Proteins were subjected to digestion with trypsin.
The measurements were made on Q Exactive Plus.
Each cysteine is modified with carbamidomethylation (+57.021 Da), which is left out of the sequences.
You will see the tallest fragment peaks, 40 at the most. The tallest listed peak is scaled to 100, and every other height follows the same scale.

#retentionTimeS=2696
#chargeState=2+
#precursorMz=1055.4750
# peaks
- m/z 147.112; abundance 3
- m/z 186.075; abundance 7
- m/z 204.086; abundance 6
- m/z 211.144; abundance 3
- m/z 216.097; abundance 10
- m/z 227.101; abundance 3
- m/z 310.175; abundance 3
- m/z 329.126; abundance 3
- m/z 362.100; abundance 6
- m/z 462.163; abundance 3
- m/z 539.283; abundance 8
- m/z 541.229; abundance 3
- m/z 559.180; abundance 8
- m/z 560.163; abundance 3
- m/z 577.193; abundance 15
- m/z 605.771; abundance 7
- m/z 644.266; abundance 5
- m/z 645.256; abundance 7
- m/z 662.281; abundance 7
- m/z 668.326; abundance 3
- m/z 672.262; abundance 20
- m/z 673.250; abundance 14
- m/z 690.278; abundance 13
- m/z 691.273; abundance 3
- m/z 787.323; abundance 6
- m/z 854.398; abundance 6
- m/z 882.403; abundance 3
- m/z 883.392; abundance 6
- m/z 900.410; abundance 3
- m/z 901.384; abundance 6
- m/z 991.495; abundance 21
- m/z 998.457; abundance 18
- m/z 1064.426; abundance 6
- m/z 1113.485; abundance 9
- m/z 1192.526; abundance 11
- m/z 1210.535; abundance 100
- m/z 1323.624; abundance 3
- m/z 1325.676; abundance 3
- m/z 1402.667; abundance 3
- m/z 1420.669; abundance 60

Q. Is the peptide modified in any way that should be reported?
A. Yes, this peptide carries deamidation on N10.

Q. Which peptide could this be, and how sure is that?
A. NTMDDLPIPN(deam)GSWETQYK [very strong]

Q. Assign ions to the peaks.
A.
ion	m/z
y(1)	147.112
int(LP)	211.144
b(2)	216.097
y(2)	310.175
b(3)-H2O	329.126
int(MDD)	362.100
b(4)	462.163
y(4)	539.283
b(5)-H2O	559.180
b(5)-NH3	560.163
b(5)	577.193
y(10)++	605.771
a(6)	662.281
y(5)	668.326
b(6)-H2O	672.262
b(6)-NH3	673.250
b(6)	690.278
b(7)	787.323
y(6)	854.398
y(15)++	882.403
b(8)-NH3	883.392
b(8)	900.410
y(8)	998.457
y(9)	1113.485
y(10)-H2O	1192.526
y(10)	1210.535
y(11)	1323.624
y(12)-H2O	1402.667
y(12)	1420.669

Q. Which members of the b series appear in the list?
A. b2, b4, b5, b6, b7 and b8.

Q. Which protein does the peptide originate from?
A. Deltamethrin resistance protein prag01 domain-containing protein (NEZAVI_LOCUS11374, A0A9P0MU30), residues 34 to 51.